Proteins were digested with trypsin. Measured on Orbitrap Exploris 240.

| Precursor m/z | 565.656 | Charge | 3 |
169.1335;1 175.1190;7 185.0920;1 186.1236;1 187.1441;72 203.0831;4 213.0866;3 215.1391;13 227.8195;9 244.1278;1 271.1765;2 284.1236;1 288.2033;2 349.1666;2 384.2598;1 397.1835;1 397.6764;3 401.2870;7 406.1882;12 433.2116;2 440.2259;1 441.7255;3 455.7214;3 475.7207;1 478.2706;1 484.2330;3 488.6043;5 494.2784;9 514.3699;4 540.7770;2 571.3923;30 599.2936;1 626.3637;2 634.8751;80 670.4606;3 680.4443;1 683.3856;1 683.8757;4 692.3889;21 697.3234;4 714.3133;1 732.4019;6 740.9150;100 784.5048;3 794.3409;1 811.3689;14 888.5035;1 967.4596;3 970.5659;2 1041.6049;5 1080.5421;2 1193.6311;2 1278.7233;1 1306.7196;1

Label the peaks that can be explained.
175.1190: y1, 185.0920: internal PD-CO, 187.1441: a2, 213.0866: internal PD, 215.1391: b2, 271.1765: y2-NH3, 284.1236: internal PDA, 288.2033: y2, 384.2598: y3-NH3, 401.2870: y3, 440.2259: internal PDAR, 494.2784: y14^3, 514.3699: y4, 571.3923: y5, 626.3637: y12-NH3^2, 634.8751: y12^2, 670.4606: y6, 683.3856: y13-H2O^2, 683.8757: y13-NH3^2, 692.3889: y13^2, 732.4019: y14-NH3^2, 740.9150: y14^2, 784.5048: y7, 970.5659: y9, 1041.6049: y10

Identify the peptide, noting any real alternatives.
{"TLPDARAGENVGLLLR": 0.99}